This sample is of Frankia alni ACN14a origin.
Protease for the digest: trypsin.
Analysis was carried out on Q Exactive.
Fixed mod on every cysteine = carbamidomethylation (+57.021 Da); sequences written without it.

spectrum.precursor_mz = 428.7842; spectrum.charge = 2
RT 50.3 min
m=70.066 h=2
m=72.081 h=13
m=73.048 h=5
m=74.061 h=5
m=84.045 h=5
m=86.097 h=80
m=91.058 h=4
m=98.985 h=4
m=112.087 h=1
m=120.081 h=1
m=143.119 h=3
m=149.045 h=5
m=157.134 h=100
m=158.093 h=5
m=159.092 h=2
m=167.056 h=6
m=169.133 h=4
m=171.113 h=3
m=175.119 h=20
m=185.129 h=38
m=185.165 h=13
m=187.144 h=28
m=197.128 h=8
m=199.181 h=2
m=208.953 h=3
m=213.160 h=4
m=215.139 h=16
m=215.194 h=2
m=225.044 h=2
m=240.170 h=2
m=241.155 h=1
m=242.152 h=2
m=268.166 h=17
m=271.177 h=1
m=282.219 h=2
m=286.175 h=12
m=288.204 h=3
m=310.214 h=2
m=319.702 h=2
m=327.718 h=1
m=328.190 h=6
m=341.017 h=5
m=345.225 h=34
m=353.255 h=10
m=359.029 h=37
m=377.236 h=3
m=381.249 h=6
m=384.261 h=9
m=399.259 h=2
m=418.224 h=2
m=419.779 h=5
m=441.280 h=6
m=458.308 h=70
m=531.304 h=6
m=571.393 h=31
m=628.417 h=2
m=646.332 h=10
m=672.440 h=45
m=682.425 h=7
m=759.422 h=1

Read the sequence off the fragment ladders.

The precursor's neutral mass is 855.554 Da, given m/z 428.7842 and charge 2+.

y series | from C-terminus | start H2O + H+ (19.018):
y1 175.119: +156.101 = R
y2 288.204: +113.085 = L/I
y3 345.225: +57.021 = G
y4 458.308: +113.083 = L/I
y5 571.393: +113.085 = L/I
y6 672.440: +101.047 = T
What is left from the last y ion to MH+: 184.12 = a mass that would fit A + L/I

b ions, from the N-terminus, starting at a proton (1.007):
b2 185.129: +184.122 = a mass that would fit A + L/I
b3 286.175: +101.046 = T
b4 399.259: +113.084 = L/I

Combined: (184.122 Da)TLLGLR. These steps give only the mass of each gap. Any L could be I.

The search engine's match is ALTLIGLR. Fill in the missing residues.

Gap 184.122 -> AL (184.121)
The whole peptide comes to 855.554 Da, against 855.554 measured.

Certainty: 0.99
Fragment annotation: 175.119 = y1 +R; 288.204 = y2 +L; 345.225 = y3 +G; 458.308 = y4 +I; 571.393 = y5 +L; 672.440 = y6 +T; 185.129 = b2 +AL; 286.175 = b3 +T; 399.259 = b4 +L; 158.093 = y1-NH3; 271.177 = y2-NH3; 441.280 = y4-NH3; 327.718 = y6-H2O^2; 384.261 = y7-H2O^2; 268.166 = b3-H2O; 381.249 = b4-H2O; 157.134 = a2; 419.779 = precursor-H2O^2; 143.119 = internal-IG-CO; 171.113 = internal-IG; 187.144 = internal-LT-CO; 197.128 = internal-LT-H2O; 215.139 = internal-LT; 74.061 = imm T; 86.097 = imm L/I; 112.087 = imm R-NH3